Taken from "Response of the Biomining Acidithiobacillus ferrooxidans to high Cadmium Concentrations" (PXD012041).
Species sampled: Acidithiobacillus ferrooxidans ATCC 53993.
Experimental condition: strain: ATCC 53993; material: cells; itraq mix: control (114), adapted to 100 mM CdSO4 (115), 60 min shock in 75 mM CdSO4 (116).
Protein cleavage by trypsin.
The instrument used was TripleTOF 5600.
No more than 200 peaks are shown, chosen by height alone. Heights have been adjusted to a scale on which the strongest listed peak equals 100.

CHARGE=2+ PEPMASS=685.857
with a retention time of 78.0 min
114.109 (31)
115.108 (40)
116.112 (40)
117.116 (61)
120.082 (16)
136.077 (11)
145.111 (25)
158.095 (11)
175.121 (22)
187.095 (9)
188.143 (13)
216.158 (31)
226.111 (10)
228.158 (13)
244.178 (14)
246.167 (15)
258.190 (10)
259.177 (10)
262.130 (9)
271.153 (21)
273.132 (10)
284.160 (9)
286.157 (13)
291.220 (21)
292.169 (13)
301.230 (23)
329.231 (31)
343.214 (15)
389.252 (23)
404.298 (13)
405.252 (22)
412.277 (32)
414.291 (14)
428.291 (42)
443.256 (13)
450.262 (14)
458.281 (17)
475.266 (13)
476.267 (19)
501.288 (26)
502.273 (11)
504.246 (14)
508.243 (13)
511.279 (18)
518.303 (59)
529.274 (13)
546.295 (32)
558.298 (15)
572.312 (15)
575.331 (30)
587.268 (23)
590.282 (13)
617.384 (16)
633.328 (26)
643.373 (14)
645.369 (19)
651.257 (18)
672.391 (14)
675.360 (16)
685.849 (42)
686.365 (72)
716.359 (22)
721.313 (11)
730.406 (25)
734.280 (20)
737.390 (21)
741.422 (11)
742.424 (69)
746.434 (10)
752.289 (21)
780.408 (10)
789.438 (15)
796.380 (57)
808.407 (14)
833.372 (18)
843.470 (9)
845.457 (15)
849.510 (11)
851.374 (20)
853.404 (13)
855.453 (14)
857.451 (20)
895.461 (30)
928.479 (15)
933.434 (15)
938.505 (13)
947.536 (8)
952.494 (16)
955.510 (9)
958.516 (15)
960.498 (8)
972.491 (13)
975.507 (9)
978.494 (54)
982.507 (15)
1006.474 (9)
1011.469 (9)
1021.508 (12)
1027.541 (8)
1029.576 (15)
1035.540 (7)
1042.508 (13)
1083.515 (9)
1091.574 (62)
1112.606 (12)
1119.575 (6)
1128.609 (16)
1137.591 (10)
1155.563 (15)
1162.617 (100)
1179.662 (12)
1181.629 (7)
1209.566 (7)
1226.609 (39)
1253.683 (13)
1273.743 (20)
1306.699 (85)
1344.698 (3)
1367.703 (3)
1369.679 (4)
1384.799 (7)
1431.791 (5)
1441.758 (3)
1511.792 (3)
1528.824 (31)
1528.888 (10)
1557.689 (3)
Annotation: 175.121 is y1 | 389.252 is y3 | 518.303 is y4 | 633.328 is y5 | 796.380 is y6 | 895.461 is y7 | 1042.508 is y8 | 1155.563 is y9 | 329.231 is b2 | 476.267 is b3 | 575.331 is b4 | 1083.515 is b8 | 158.095 is y1-NH3 | 978.494 is y8-CH4SO | 1091.574 is y9-CH4SO | 301.230 is a2 | 136.077 is imm(Y) | 145.111 is cleaved tag | 114.109 is reporter ion | 115.108 is reporter ion | 116.112 is reporter ion | 117.116 is reporter ion
Sequence: [+144.1021]-ALM[+15.9949]VYDETLR [near certain]
Modified residues: an iTRAQ 4-plex tag on the N-terminus and oxidation on M3 | Explained intensity: 28% | Bond coverage: 9 of 9 | Residues whose order the peaks leave open: none